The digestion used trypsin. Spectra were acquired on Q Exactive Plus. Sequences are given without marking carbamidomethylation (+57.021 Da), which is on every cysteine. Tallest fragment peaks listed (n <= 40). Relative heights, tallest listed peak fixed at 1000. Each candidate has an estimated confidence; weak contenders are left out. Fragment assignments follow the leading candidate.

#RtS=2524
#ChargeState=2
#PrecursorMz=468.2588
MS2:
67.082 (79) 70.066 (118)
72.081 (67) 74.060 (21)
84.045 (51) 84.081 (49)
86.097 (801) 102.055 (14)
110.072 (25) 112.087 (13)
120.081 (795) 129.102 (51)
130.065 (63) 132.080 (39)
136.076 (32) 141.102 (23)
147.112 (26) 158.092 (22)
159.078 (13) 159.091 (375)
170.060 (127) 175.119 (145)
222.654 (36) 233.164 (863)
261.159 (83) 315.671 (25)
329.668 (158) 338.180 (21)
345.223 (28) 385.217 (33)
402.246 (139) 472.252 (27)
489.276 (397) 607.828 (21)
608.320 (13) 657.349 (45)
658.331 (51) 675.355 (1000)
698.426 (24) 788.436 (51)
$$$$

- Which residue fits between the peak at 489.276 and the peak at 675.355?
  gap=186.079; residue=tryptophan (W); residue mass=186.079

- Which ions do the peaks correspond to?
  y_6 at 675.355 | a_2 at 233.164 | imm(L/I) at 86.097 | imm(F) at 120.081 | y_5 at 489.276 | imm(W) at 159.091 | y_6-NH3²⁺ at 329.668 | y_1 at 175.119 | y_4 at 402.246 | b_2 at 261.159 | y_7 at 788.436 | y_6-NH3 at 658.331 | y_6-H2O at 657.349 | y_4-NH3 at 385.217 | y_3 at 345.223 | y_5-NH3 at 472.252 | y_1-NH3 at 158.092 | y_6²⁺ at 338.180 | imm(R-NH3) at 112.087

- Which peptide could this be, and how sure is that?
  1) FIWSGGIR, probability 99%

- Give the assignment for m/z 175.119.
  The signal at m/z 175.119 is annotated y_1: the last residue (R), charge 1+.